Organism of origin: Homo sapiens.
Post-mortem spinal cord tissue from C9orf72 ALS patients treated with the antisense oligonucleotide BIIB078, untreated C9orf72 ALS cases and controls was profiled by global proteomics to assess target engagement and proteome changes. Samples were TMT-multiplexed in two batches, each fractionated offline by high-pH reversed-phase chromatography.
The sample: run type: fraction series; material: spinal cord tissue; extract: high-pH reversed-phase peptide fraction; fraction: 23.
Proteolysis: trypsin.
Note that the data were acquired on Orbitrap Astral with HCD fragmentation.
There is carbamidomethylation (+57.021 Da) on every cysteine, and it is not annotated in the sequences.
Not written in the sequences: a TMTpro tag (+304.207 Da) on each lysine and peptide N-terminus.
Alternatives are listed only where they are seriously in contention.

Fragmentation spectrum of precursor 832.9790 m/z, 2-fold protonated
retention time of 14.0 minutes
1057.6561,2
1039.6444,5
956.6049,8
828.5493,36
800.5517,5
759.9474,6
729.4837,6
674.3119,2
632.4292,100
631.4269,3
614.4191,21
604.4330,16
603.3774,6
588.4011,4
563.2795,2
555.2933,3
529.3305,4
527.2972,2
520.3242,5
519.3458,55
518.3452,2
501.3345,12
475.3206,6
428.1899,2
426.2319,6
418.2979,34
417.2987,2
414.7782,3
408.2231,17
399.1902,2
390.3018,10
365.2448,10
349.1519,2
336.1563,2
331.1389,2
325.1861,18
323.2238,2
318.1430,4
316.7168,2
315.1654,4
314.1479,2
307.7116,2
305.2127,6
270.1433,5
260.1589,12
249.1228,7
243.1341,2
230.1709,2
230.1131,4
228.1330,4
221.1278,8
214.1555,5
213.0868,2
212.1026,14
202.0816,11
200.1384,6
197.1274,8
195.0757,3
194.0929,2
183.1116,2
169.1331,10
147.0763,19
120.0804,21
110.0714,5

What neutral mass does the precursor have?
Take the m/z, subtract 1.00728, multiply what remains by 2, and you get 1663.943 Da.

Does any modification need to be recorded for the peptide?
No reportable modification.

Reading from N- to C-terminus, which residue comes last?
Glutamine [Q].

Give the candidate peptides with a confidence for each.
#1 ITIPVQTFSNLQ 99%

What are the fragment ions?
120.08,Imm-F
147.08,y1
169.13,PV-CO internal
197.13,PV internal
200.14,VQ-CO internal
202.08,SN internal
212.10,QT-H2O internal
221.13,TF-CO internal
228.13,VQ internal
230.11,QT internal
243.13,y2-NH3
249.12,TF internal
260.16,y2
305.21,whole tag
315.17,SNL internal
318.14,TFS-H2O internal
325.19,PVQ internal
331.14,FSN-H2O internal
336.16,TFS internal
349.15,FSN internal
390.30,a1
418.30,b1
426.23,PVQT internal
501.33,b2-H2O
519.35,b2
604.43,a3
614.42,b3-H2O
632.43,b3
729.48,b4
800.55,a5
828.55,b5
956.60,b6
1039.64,b7-H2O
1057.66,b7

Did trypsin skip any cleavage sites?
No site was missed.

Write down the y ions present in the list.
y1 and y2.